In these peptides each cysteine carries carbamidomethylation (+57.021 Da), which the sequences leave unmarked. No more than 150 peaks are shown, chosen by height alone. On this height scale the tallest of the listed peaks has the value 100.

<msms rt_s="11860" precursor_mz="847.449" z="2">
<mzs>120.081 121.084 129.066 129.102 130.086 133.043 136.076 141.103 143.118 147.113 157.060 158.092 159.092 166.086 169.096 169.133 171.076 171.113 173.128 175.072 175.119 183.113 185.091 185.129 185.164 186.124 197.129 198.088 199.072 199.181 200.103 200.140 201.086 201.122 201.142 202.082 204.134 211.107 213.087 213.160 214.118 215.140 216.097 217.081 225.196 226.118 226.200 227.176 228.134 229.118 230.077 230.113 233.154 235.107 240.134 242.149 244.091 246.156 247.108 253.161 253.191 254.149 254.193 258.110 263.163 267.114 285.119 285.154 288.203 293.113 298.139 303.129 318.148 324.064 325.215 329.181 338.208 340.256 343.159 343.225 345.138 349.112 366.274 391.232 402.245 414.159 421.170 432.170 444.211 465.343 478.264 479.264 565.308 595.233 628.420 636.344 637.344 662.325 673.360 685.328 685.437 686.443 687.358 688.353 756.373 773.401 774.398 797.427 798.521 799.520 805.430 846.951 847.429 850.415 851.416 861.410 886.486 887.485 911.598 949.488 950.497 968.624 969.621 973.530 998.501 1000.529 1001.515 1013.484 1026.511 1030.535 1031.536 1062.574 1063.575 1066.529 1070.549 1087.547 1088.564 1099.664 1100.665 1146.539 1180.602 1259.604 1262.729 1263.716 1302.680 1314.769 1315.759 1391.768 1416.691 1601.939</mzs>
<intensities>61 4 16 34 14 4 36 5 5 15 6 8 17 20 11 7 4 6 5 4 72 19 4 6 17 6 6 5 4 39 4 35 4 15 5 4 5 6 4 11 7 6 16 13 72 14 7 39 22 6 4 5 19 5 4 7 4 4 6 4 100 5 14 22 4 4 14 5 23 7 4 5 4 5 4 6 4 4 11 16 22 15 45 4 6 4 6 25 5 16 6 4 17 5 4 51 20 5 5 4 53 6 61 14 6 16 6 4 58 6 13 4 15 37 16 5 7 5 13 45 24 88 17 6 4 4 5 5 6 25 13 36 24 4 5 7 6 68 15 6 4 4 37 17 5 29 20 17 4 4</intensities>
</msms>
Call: SSQEYMGILGNLILR
Conf.: 99%
Chemical formula: C74H124N20O23S; Explained intensity: 28%; Bond coverage: 11 of 14; Neutral mass: 1692.883 Da; Residues whose order the peaks leave open: N11-I13
Interpreted peaks:
| m/z | ion |
|---|---|
| 968.624 | y9 |
| 175.119 | y1 |
| 1099.664 | y10 |
| 798.521 | y7 |
| 685.437 | y6 |
| 1262.729 | y11 |
| 136.076 | imm Y |
| 432.170 | b4 |
| 288.203 | y2 |
| 345.138 | internal-SQE |
| 1391.768 | y12 |
| 969.621 | y9 isotope |
| 1100.665 | y10 isotope |
| 285.119 | b3-H2O |
| 911.598 | y8 |
| 158.092 | y1-NH3 |
| 421.170 | internal-QEY |
| 686.443 | y6 isotope |
| 157.060 | b2-H2O |
| 799.520 | y7 isotope |
| 285.154 | internal-LGN |
| 595.233 | b5 |
| 303.129 | b3 |
| 340.256 | internal-LIL |
| 175.072 | b2 |
| 628.420 | y5 |
| 414.159 | b4-H2O |

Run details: Organism(s): Taeniopygia guttata. The study characterises the germline-restricted chromosome (GRC) of the zebra finch and tests whether GRC-linked gene paralogs are translated. Testes from seven males and ovaries from two females were analysed by gel-fractionated shotgun proteomics, searching for peptides specific to GRC-linked versus autosomal paralogs. Sample conditions: run type: fraction series; extract: RIPA buffer protein extract, SDS-PAGE in-gel tryptic digest. Proteins were proteolysed with trypsin. The instrument was Q Exactive, and the fragmentation method was HCD.